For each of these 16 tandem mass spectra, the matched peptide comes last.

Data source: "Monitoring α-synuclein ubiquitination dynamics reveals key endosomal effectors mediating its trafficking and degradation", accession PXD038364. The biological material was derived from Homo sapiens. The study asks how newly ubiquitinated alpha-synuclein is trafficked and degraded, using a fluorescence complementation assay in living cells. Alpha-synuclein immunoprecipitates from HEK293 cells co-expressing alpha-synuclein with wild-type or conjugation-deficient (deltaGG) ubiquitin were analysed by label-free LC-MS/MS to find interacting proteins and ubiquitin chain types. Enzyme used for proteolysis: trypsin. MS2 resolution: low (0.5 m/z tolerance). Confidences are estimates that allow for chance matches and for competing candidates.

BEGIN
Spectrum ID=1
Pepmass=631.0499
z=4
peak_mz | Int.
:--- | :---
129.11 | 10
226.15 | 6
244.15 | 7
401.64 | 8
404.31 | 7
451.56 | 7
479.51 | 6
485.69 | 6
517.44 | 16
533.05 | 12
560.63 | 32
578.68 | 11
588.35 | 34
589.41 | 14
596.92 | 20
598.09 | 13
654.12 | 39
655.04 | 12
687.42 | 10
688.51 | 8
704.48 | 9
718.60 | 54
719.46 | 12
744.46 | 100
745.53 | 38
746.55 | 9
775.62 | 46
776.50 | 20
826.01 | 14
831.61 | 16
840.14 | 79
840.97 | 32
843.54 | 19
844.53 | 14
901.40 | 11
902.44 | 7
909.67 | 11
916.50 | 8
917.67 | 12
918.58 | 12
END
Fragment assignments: 404.31 = y3 +QEK, 588.35 = y5 +AI, 687.42 = y6 +V, 744.46 = y7 +G, 843.54 = y8 +V, 401.64 = b6++, 901.40 = b7 +V, 451.56 = b7++, 533.05 = b8++ +Y, 596.92 = b9++ +Q, 654.12 = b10++ +N, 718.60 = b11++ +E, 479.51 = b11+++, 775.62 = b12++ +N, 840.14 = b13++ +E, 560.63 = b13+++, 129.11 = y1-H2O, 517.44 = y4 or b12+++, 589.41 = y5 M+1, 745.53 = y7 M+1, 902.44 = b7 M+1
Proposed sequence: HIDC[+125.0477]AHVYQNENEVGVAIQEK (90%)

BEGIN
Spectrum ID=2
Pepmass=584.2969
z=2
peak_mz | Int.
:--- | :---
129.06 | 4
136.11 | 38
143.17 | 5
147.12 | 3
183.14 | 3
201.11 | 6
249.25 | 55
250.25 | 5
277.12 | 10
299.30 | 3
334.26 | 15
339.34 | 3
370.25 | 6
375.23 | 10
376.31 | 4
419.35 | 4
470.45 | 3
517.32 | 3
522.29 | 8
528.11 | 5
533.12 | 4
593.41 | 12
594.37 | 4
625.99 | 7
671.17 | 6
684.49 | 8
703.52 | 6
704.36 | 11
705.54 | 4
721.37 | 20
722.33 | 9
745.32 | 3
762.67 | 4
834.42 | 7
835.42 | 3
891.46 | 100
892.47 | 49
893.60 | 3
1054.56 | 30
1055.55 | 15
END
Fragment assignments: 147.12 = y1 +K, 375.23 = y2 +C[+125.0477], 522.29 = y3 +F, 593.41 = y4 +A, 721.37 = y5 +Q, 834.42 = y6 +I, 891.46 = y7 +G, 1054.56 = y8 +Y, 277.12 = b2 +LY, 334.26 = b3 +G, 129.06 = y1-H2O, 704.36 = y5-NH3, 249.25 = a2, 419.35 = a4, 136.11 = imm. Y, 376.31 = y2 M+1, 594.37 = y4 M+1, 705.54 = y5-NH3 M+1, 722.33 = y5 M+1, 835.42 = y6 M+1, 892.47 = y7 M+1, 1055.55 = y8 M+1
Proposed sequence: LYGIQAFC[+125.0477]K (90%)

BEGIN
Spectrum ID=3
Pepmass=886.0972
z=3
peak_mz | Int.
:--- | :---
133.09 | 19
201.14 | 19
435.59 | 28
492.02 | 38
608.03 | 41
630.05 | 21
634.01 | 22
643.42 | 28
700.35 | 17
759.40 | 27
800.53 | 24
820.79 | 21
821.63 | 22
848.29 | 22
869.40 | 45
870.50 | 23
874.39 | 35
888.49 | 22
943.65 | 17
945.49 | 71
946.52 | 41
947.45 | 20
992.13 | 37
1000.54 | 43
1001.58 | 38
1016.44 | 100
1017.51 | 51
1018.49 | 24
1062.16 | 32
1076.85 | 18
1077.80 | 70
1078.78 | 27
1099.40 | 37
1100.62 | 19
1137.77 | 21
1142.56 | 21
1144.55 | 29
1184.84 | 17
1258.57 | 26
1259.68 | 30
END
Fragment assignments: 759.40 = y5, 874.39 = y6 +D, 945.49 = y7 +A, 1016.44 = y8 +A, 1144.55 = y9 +Q, 1258.57 = y10 +N, 630.05 = y10++, 1077.80 = y19++, 800.53 = b7, 1000.54 = b9 +SI, 608.03 = b11++ +VD, 643.42 = b12++ +A, 700.35 = b13++ +I, 820.79 = b15++ +NQ, 1184.84 = b21++, 869.40 = b8-H2O, 870.50 = b8-H2O M+1, 946.52 = y7 M+1, 1017.51 = y8 M+1
Proposed sequence: ERESLNASIVDAINQAADC[+125.0477]WGIR (90%)

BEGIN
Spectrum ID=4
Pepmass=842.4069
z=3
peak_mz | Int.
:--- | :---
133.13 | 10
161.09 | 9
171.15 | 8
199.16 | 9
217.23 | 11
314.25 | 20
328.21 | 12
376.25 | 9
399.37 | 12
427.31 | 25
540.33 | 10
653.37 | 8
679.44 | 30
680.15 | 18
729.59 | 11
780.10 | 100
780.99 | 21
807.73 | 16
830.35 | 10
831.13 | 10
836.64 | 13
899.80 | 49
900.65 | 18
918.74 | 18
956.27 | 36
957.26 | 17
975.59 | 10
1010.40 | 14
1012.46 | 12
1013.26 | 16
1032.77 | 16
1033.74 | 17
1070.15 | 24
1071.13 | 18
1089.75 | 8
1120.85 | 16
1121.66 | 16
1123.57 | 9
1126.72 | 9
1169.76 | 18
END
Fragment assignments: 1010.40 = y7, 1123.57 = y8 +L, 679.44 = y10++ +PH, 899.80 = y13++ +LC[+125.0477]V, 956.27 = y14++ +I, 1012.46 = y15++ +L, 1070.15 = y16++ +D, 1120.85 = y17++ +T, 780.10 = y18+++ +P, 830.35 = y6-NH3, 171.15 = b2-H2O, 161.09 = a2, 836.64 = precursor-H2O+++
Proposed sequence: STPTDLILC[+125.0477]VPHLYSC[+125.0477]LEDR (90%)

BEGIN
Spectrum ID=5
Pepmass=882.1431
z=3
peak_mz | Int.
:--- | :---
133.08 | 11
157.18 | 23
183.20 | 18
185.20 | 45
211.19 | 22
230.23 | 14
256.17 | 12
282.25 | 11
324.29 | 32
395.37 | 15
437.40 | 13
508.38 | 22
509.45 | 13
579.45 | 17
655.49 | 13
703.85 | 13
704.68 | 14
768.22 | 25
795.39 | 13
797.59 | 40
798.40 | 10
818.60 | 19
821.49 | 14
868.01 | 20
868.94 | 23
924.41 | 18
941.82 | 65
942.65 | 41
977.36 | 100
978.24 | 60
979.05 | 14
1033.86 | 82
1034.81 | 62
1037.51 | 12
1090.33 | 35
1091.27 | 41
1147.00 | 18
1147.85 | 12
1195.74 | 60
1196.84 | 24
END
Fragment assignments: 795.39 = y6, 924.41 = y7 +E, 1037.51 = y8 +L, 1195.74 = y10 +SA, 655.49 = y11++ +N, 703.85 = y12++ +P, 768.22 = y13++ +K, 818.60 = y14++ +T, 868.01 = y15++ +V, 941.82 = y16++ +F, 977.36 = y17++ +A, 1033.86 = y18++ +L, 1090.33 = y19++ +L, 1147.00 = y20++ +L, 797.59 = y21+++ +P, 185.20 = b2 +AL, 256.17 = b3 +A, 579.45 = b6 +PLL, 157.18 = a2 or y1-H2O, 1196.84 = y10 M+1
Proposed sequence: ALAPLLLAFVTKPNSALESC[+125.0477]SFAR (90%)

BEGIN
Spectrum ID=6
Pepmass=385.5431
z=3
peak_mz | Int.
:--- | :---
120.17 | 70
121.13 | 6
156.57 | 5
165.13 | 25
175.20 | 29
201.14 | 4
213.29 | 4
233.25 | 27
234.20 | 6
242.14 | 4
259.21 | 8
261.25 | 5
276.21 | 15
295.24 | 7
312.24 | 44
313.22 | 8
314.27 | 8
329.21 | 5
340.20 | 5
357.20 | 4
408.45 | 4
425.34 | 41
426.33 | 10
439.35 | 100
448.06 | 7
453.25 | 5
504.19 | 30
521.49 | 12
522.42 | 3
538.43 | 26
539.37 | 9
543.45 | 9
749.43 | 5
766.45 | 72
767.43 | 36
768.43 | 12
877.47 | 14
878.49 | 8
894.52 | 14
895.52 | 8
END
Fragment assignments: 175.20 = y1 +R, 312.24 = y2 +H, 156.57 = y2++, 425.34 = y3 +L, 213.29 = y3++, 538.43 = y4 +L, 766.45 = y5 +C[+125.0477], 894.52 = y6 +Q, 448.06 = y6++, 521.49 = y7++ +F, 261.25 = b2 +LF, 295.24 = y2-NH3, 749.43 = y5-NH3, 877.47 = y6-NH3, 233.25 = a2, 120.17 = imm. F, 426.33 = y3 M+1, 539.37 = y4 M+1, 767.43 = y5 M+1, 878.49 = y6-NH3 M+1, 895.52 = y6 M+1
Proposed sequence: LFQC[+125.0477]LLHR (90%)

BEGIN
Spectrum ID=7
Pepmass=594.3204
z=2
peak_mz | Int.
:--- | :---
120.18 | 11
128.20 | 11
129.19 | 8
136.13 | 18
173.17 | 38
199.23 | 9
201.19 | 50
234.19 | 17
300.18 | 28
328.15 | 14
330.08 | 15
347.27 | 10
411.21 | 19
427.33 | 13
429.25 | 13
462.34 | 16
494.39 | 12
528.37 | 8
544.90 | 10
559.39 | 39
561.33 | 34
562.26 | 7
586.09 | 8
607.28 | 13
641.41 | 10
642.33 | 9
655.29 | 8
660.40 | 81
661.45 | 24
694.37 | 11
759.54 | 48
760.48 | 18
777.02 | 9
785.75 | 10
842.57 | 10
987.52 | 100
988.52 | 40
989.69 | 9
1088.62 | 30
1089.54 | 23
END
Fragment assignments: 234.19 = y2 +SK, 347.27 = y3 +I, 462.34 = y4 +D, 561.33 = y5 +V, 660.40 = y6 +V, 759.54 = y7 +V, 987.52 = y8 +C[+125.0477], 494.39 = y8++, 1088.62 = y9 +T, 544.90 = y9++, 201.19 = b2 +VT, 429.25 = b3 +C[+125.0477], 528.37 = b4 +V, 411.21 = b3-H2O, 173.17 = a2, 562.26 = y5 M+1, 661.45 = y6 M+1, 760.48 = y7 M+1, 988.52 = y8 M+1, 1089.54 = y9 M+1
Proposed sequence: VTC[+125.0477]VVVDISK (90%)

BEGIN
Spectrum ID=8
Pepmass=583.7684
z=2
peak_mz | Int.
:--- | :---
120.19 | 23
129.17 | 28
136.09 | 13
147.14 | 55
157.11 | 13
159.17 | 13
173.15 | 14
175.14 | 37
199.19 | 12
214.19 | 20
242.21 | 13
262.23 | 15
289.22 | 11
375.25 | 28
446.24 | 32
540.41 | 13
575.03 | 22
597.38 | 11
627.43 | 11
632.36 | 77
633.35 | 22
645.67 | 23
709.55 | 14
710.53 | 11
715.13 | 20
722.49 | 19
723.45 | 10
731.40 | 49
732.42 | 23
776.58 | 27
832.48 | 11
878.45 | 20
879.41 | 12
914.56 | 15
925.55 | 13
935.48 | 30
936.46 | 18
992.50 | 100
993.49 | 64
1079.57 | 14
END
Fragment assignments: 375.25 = y2 +C[+125.0477]K, 446.24 = y3 +A, 632.36 = y4 +W, 731.40 = y5 +V, 878.45 = y6 +F, 935.48 = y7 +G, 992.50 = y8 +G, 1079.57 = y9 +S, 540.41 = y9++, 175.14 = b2 +SS, 289.22 = b4 +GG, 129.17 = y1-H2O, 157.11 = b2-H2O, 214.19 = b3-H2O, 147.14 = y1 or a2, 575.03 = precursor-H2O++, 120.19 = imm. F, 159.17 = imm. W, 633.35 = y4 M+1, 732.42 = y5 M+1, 879.41 = y6 M+1, 936.46 = y7 M+1, 993.49 = y8 M+1
Proposed sequence: SSGGFVWAC[+125.0477]K (90%)

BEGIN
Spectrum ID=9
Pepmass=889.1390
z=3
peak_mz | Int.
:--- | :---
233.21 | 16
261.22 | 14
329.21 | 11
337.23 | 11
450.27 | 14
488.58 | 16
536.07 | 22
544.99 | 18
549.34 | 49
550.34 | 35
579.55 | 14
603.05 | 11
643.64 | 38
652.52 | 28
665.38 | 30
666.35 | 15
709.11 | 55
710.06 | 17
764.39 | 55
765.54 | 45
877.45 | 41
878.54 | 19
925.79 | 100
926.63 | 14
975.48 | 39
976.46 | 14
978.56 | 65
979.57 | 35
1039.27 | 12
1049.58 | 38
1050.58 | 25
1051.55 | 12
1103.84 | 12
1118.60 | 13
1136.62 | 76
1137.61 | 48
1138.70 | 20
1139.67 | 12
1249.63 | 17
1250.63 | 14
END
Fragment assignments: 550.34 = y4, 665.38 = y5 +D, 764.39 = y6 +V, 877.45 = y7 +L, 978.56 = y8 +T, 1049.58 = y9 +A, 1136.62 = y10 +S, 1249.63 = y11 +L, 337.23 = b3 +AQH, 450.27 = b4 +I, 549.34 = b5 +V, 975.48 = b8 +PC[+125.0477]T, 488.58 = b8++, 544.99 = b9++ +I, 652.52 = b11++ +SQ, 709.11 = b12++ +L, 1118.60 = y10-H2O, 666.35 = y5 M+1, 878.54 = y7 M+1, 976.46 = b8 M+1, 979.57 = y8 M+1, 1050.58 = y9 M+1, 1137.61 = y10 M+1, 1250.63 = y11 M+1
Proposed sequence: AQHIVPC[+125.0477]TISQLLSATLVDEVFR (90%)

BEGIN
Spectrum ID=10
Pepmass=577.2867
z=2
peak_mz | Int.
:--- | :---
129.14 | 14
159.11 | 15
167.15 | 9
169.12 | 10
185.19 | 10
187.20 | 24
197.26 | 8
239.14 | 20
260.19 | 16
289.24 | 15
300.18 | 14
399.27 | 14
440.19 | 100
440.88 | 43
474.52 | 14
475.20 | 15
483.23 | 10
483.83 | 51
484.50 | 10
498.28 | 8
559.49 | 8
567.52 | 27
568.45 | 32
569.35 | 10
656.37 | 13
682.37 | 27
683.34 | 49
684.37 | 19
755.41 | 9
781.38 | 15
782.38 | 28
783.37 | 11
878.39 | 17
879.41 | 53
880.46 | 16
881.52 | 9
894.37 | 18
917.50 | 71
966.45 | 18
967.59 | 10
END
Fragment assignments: 260.19 = y2 +LK, 656.37 = y6, 755.41 = y7 +V, 300.18 = b2 +AC[+125.0477], 399.27 = b3 +V, 498.28 = b4 +V, 894.37 = b8, 129.14 = y1-H2O, 568.45 = precursor-H2O++
Proposed sequence: AC[+125.0477]VVHGSDLK (90%)

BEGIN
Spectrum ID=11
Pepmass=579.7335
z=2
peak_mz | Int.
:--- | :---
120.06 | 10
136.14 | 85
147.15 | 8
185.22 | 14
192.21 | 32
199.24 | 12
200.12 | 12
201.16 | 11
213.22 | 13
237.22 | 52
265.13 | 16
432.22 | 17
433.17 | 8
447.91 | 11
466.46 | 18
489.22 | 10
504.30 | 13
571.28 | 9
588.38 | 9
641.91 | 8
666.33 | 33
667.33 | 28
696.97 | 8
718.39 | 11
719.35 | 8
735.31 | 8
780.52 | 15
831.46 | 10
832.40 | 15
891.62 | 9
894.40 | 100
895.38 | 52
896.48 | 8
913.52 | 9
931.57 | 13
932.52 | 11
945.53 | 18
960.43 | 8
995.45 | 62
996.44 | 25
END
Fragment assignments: 147.15 = y1 +K, 432.22 = y3 +C[+125.0477]G, 666.33 = y5 +SF, 894.40 = y6 +C[+125.0477], 447.91 = y6++, 995.45 = y7 +T, 265.13 = b2 +YT, 237.22 = a2, 120.06 = imm. F, 895.38 = y6 M+1, 996.44 = y7 M+1
Proposed sequence: YTC[+125.0477]SFC[+125.0477]GK (90%)

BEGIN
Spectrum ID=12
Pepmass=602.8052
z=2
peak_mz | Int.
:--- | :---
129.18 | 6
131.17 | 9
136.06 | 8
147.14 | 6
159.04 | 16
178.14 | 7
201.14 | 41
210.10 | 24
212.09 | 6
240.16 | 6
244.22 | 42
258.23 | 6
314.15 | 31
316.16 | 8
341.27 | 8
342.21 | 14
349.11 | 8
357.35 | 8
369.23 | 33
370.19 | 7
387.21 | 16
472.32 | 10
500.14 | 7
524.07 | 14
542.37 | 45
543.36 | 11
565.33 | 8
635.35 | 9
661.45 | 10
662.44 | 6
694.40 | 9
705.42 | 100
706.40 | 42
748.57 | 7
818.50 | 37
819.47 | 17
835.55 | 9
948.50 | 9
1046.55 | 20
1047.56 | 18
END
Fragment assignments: 147.14 = y1 +K, 244.22 = y2 +P, 357.35 = y3 +L, 542.37 = y5 +GQ, 705.42 = y6 +Y, 818.50 = y7 +L, 1046.55 = y8 +C[+125.0477], 524.07 = y8++, 159.04 = b2 +AS, 387.21 = b3 +C[+125.0477], 500.14 = b4 +L, 129.18 = y1-H2O, 369.23 = b3-H2O, 131.17 = a2, 472.32 = a4, 635.35 = a5, 136.06 = imm. Y, 370.19 = b3-H2O M+1, 543.36 = y5 M+1, 706.40 = y6 M+1, 819.47 = y7 M+1
Proposed sequence: ASC[+125.0477]LYGQLPK (90%)

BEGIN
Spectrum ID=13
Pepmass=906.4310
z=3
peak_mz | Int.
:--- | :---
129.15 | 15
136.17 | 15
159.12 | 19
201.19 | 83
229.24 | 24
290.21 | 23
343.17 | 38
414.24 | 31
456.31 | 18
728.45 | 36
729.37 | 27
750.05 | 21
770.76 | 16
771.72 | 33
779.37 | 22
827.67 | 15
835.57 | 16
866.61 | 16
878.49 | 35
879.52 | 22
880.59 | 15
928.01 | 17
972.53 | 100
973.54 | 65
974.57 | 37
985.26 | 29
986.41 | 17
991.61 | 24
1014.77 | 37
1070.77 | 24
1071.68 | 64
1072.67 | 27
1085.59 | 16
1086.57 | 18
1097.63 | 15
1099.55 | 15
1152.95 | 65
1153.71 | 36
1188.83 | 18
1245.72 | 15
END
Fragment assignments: 290.21 = y2 +DR, 728.45 = y6, 972.53 = y8 +PF, 1085.59 = y9 +L, 835.57 = y14++, 1152.95 = y18++, 229.24 = b2 +DI, 343.17 = b3 +N, 414.24 = b4 +A, 201.19 = a2, 136.17 = imm. Y, 973.54 = y8 M+1
Proposed sequence: DINAYNC[+125.0477]EEPTEKLPFPIIDDR (90%)

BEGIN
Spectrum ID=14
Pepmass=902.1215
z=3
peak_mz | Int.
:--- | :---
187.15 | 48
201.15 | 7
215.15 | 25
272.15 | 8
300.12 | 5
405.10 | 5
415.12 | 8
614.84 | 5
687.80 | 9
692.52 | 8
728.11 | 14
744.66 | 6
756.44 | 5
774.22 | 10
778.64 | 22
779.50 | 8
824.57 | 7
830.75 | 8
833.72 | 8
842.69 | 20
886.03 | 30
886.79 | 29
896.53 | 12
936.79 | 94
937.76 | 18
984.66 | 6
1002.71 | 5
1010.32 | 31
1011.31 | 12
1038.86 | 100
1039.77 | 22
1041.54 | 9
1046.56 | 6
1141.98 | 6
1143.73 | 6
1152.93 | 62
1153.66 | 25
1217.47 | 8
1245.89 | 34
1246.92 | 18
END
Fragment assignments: 1002.71 = y10, 614.84 = y12++ +PQ, 692.52 = y13++ +R, 728.11 = y14++ +A, 778.64 = y15++ +T, 842.69 = y16++ +Q, 886.03 = y17++ +S, 936.79 = y18++ +T, 1010.32 = y19++ +F, 1038.86 = y20++ +G, 1152.93 = y21++ +C[+125.0477], 1217.47 = y22++ +E, 1245.89 = y23++ +G, 830.75 = y23+++, 215.15 = b2 +TL, 272.15 = b3 +G, 201.15 = b4++ +E, 984.66 = y10-H2O, 1143.73 = y21-H2O++, 187.15 = a2, 896.53 = precursor-H2O+++
Proposed sequence: TLGEC[+125.0477]GFTSQTARPQAPATVGLAFR (90%)

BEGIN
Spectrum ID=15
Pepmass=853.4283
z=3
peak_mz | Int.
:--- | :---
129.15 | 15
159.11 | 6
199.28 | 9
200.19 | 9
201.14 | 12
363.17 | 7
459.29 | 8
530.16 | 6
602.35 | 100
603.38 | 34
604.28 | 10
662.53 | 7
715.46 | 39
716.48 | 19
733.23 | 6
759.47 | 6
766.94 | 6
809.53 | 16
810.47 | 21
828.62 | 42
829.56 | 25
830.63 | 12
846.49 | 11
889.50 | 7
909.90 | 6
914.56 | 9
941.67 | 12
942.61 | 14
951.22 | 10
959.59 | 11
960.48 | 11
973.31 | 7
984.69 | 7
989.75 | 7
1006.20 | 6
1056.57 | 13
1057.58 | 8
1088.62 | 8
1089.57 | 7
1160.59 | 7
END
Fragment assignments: 363.17 = y3 +SEK, 602.35 = y6 +PAA, 715.46 = y7 +I, 828.62 = y8 +L, 941.67 = y9 +I, 1056.57 = y10 +D, 200.19 = b2 +AK, 846.49 = b8, 959.59 = b9 +L, 1088.62 = b10 +E, 809.53 = b14++, 129.15 = y1-H2O, 810.47 = y8-H2O, 942.61 = b9-NH3, 603.38 = y6 M+1, 716.48 = y7 M+1, 829.56 = y8 M+1, 1057.58 = y10 M+1
Proposed sequence: AKPYEGSILEADC[+125.0477]DILIPAASEK (90%)

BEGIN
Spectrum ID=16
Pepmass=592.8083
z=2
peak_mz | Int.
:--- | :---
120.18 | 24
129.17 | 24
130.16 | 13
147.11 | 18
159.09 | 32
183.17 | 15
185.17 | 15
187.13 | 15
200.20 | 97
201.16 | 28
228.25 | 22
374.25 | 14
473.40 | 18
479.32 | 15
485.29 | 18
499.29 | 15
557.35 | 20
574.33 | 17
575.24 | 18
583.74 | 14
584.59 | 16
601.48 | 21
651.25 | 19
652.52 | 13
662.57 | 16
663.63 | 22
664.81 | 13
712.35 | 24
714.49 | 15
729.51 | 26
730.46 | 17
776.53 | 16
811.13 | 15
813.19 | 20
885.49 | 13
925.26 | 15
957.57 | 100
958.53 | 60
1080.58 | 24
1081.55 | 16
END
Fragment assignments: 147.11 = y1 +K, 374.25 = y3 +NI, 473.40 = y4 +V, 601.48 = y5 +Q, 729.51 = y6 +Q, 957.57 = y7 +C[+125.0477], 479.32 = y7++, 228.25 = b2 +NI, 712.35 = b5 +C[+125.0477]QQ, 129.17 = y1-H2O, 200.20 = a2, 583.74 = precursor-H2O++, 958.53 = y7 M+1
Proposed sequence: NIC[+125.0477]QQVNIK (90%)